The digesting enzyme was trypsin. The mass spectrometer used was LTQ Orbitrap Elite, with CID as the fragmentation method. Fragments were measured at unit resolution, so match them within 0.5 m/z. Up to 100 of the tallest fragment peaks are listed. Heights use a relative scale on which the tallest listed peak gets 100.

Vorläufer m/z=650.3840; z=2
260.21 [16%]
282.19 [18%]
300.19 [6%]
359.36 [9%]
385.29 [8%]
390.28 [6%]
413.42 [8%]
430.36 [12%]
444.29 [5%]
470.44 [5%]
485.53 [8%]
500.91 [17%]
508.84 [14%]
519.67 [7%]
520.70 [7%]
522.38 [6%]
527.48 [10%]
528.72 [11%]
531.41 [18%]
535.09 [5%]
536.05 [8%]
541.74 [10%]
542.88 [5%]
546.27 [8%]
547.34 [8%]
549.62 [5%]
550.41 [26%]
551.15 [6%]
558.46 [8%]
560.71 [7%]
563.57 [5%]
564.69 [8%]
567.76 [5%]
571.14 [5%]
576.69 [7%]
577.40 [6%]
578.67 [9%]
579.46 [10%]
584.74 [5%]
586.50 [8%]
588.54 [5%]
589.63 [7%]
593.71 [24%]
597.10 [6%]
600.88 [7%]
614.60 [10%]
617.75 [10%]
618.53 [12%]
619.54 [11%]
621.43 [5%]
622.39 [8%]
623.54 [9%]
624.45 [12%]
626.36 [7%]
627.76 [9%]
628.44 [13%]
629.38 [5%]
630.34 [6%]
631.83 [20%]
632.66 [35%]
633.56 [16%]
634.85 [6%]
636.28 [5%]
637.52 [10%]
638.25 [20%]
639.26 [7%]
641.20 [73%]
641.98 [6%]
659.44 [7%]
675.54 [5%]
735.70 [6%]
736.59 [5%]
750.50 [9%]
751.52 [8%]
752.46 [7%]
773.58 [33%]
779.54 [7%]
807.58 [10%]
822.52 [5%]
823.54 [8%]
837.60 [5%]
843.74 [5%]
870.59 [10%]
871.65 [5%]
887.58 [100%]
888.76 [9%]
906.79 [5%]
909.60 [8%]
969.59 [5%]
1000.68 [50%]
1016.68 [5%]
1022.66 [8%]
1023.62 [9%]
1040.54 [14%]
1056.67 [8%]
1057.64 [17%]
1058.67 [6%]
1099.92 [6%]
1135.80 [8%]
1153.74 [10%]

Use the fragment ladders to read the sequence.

The precursor is at m/z 650.3840, its charge is 2+, and its neutral mass is 1298.753 Da.

y series, C-terminal residue first, counted from water plus a proton (19.018):
y2 260.21: +241.19 = possibly K/Q + L/I (order not shown)
y3 359.36: +99.15 = V
y4 430.36: +71.00 = A
y5 531.41: +101.05 = T
y6 659.44: +128.03 = K/Q
y7 773.58: +114.14 = N
y8 887.58: +114.00 = N
y9 1000.68: +113.10 = L/I
Mass difference, last y ion to MH+: 299.08 = possibly L/I + W (order not shown)

Starting from a proton (1.007), the b series reads from the N-terminus:
b? 300.19: +299.18 = possibly L/I + W (order not shown)
b? 527.48: +227.29 = possibly A + R, or K/Q + V, or L/I + N (order not shown)
b? 870.59: +343.11 = residues left unassigned
b? 1040.54: +169.95 = possibly A + V, or G + L/I (order not shown)
b? 1153.74: +113.20 = L/I
Step from the last b ion to MH+ less water: 128.01 = K/Q

Result: [gap 299.18]LNN(K/Q)TAVL(K/Q), incomplete where a mass is shown. L is written for L/I.

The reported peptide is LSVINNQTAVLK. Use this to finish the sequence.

The gap of 299.18 is LSV, calculated 299.185.
Calculated mass 1298.756 Da; observed 1298.753 Da.

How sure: confident
Matched peaks: 260.21 [y2], 282.19 [b3-H2O], 300.19 [b3], 359.36 [y3], 385.29 [a4], 430.36 [y4], 500.91 [y9++], 527.48 [b5], 531.41 [y5], 550.41 [y10++], 624.45 [b6-NH3], 641.20 [prec-H2O++], 659.44 [y6], 773.58 [y7], 870.59 [b8], 871.65 [b8 M+1], 887.58 [y8], 888.76 [y8 M+1], 1000.68 [y9], 1022.66 [b10-H2O], 1023.62 [b10-NH3], 1040.54 [b10], 1135.80 [b11-H2O], 1153.74 [b11]